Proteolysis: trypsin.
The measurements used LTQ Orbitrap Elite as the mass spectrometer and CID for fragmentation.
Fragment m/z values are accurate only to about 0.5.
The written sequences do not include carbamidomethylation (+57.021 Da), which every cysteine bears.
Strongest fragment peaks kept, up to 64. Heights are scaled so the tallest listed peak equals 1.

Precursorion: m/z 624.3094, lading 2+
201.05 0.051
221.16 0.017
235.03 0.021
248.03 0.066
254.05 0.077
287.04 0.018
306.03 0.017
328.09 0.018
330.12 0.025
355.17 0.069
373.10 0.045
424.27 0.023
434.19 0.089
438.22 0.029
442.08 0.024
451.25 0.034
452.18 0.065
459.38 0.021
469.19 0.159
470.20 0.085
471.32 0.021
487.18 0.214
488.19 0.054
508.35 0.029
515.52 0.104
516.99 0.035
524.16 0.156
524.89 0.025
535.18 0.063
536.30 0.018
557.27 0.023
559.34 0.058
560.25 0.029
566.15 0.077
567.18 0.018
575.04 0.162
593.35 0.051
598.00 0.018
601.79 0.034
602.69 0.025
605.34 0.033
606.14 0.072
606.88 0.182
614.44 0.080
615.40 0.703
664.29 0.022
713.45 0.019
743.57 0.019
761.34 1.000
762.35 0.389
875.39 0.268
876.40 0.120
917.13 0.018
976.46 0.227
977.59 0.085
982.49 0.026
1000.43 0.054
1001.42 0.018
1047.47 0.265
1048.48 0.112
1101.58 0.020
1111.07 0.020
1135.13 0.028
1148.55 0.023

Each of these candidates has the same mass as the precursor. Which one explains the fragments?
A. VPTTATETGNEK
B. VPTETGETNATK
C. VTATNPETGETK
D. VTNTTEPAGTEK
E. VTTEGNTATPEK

The answer is VTATNPETGETK, option C.

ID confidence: very strong, 99%
Interpreted peaks: b2 at 201.05, y2 at 248.03, b3-18 at 254.05, b4-18 at 355.17, b4 at 373.10, y4 at 434.19, y8(2+) at 438.22, b5-18 at 469.19, b5 at 487.18, b5+i at 488.19, y10(2+) at 524.16, y5 at 535.18, y5+i at 536.30, y11(2+) at 575.04, precursor-18(2+) at 615.40, y6 at 664.29, y7 at 761.34, y7+i at 762.35, y8 at 875.39, y8+i at 876.40, y9 at 976.46, y9+i at 977.59, b10-18 at 982.49, b10 at 1000.43, b10+i at 1001.42, y10 at 1047.47, y10+i at 1048.48, b11 at 1101.58, y11 at 1148.55